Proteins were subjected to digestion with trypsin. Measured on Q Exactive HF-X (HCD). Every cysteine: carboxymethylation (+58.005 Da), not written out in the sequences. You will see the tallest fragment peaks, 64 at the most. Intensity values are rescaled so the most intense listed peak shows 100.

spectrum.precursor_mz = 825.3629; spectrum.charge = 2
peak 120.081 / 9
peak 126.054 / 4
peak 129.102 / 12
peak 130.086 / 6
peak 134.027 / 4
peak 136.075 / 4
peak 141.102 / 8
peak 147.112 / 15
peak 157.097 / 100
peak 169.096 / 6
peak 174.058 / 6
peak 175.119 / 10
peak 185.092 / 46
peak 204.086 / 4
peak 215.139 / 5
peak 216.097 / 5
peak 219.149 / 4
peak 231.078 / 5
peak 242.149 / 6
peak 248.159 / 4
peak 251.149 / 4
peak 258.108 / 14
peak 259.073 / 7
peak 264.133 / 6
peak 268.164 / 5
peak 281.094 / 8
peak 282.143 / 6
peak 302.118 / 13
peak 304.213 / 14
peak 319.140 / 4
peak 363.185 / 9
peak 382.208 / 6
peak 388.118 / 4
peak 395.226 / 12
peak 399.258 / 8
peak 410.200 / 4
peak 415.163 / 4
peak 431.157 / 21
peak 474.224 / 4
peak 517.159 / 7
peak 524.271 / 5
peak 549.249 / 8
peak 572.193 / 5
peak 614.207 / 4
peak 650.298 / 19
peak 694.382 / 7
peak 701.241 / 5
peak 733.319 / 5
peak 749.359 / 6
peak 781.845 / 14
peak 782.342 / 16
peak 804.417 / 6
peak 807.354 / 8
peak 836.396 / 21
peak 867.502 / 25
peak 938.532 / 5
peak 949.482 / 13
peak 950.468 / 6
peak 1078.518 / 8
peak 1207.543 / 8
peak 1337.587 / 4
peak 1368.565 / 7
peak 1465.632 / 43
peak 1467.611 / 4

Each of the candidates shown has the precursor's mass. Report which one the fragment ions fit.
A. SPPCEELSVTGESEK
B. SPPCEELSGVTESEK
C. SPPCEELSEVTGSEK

A, SPPCEELSVTGESEK. b and y ions matched: 16 for A, 14 for B and 14 for C.

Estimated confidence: almost certain
Peaks accounted for:
129.102 y1-H2O
130.086 y1-NH3
147.112 y1
157.097 a2
185.092 b2
231.078 internal PC-CO
259.073 internal PC
264.133 b3-H2O
282.143 b3
363.185 y3
388.118 internal PCE
474.224 y4-H2O
517.159 internal PCEE
549.249 y5
572.193 b5
614.207 internal PPCEE
650.298 y6
701.241 b6
733.319 y13(2+)
749.359 y7
781.845 y14(2+)
782.342 y14(2+) M+1
836.396 y8
949.482 y9
1078.518 y10
1368.565 y12
1465.632 y13